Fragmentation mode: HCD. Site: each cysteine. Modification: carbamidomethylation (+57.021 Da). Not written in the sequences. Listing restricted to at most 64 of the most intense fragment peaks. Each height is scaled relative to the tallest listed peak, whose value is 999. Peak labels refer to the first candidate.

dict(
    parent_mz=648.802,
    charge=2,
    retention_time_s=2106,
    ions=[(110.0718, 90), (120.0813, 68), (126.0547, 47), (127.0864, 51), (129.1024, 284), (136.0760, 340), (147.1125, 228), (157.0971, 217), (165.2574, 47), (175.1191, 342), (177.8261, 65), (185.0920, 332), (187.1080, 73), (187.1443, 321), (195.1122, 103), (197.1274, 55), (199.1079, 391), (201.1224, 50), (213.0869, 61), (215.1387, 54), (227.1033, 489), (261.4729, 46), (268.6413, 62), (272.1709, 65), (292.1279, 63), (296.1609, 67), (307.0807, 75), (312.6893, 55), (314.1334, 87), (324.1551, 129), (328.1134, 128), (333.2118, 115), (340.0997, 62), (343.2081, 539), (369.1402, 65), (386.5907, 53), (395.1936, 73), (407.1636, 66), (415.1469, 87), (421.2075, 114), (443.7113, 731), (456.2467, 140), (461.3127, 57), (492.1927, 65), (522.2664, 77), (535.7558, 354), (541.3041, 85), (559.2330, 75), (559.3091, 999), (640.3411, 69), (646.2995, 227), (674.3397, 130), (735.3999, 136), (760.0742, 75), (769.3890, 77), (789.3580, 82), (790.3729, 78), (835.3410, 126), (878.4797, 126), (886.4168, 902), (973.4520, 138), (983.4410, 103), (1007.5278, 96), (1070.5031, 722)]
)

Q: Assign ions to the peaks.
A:
147.1125  y1
333.2118  y3
559.3091  y5
674.3397  y6
789.3580  y7
886.4168  y8
443.7113  y8++
973.4520  y9
1070.5031  y10
535.7558  y10++
227.1033  b2
324.1551  b3
835.3410  b8
129.1024  y1-H2O
541.3041  y5-H2O
199.1079  a2
296.1609  a3
157.0971  internal-PS-CO
185.0920  internal-PS
187.1080  internal-SV
213.0869  internal-PD
314.1334  internal-EPS
328.1134  internal-PDD
415.1469  internal-SPDD

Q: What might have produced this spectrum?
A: PEPSPDDPESVK
Assignment confidence: almost certain

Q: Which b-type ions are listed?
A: b2, b3 and b8.